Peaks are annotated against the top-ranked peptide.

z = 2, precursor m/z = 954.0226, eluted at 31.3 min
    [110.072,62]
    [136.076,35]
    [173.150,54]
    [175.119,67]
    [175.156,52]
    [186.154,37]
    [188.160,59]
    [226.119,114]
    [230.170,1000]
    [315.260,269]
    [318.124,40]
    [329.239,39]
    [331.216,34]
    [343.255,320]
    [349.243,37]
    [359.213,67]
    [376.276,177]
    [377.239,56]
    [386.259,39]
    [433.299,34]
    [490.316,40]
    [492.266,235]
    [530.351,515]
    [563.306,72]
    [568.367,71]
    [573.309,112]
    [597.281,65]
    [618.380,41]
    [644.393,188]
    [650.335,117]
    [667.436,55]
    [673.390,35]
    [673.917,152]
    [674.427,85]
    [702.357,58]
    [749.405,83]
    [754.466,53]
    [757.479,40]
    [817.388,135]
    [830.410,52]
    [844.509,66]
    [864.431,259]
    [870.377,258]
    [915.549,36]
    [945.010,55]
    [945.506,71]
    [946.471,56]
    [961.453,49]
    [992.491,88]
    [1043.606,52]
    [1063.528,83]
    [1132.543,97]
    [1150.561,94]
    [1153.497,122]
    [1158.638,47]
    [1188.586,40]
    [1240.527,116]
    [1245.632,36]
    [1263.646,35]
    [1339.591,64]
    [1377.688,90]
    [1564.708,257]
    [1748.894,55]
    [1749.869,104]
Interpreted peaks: tag ion (230.170); y3 (530.351); b6 (864.431); b2 (492.266); y4 (644.393); y1 (376.276); b4 (650.335); b9-H2O (1132.543); b9 (1150.561); b11 (1377.688); b7 (992.491); b8 (1063.528); b5 (749.405); b3 (563.306); precursor-NH3^2 (945.506); y6 (844.509); b1 (377.239); precursor-H2O^2 (945.010); y8 (1043.606); y9 (1158.638); y5 (757.479); a1 (349.243); b10-H2O (1245.632); y7 (915.549); b10 (1263.646); y2 (433.299)
Peptide call: (+229.16)-FDASVDQASINPGK(+229.16) (prob. 0.99)
Chemical formula: C78[13C]8H137N19[15N]2O27
Precursor error: +5.5 ppm
Cleavages seen: 13 of 13
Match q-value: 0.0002
Protein's organism: Homo sapiens
Observed mass: 1906.031 Da
Residues the ladder does not order: none
Probably co-isolated: (+229.16)-LPQVSPADSGEYVC(+57.02)R, 2+, precursor 953.98. Ions: y1 (175.119); b3 (568.367); y4 (597.281); b4 (667.436); b5 (754.466); y7 (870.377); y10 (1153.497); y11 (1240.527); y12 (1339.591); y14 (1564.708)

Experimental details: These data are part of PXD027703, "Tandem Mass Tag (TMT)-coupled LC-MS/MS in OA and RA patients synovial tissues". Organism(s): Homo sapiens. The proteins underwent trypsin digestion. Peptides were fragmented with HCD and the spectra were recorded on Q Exactive.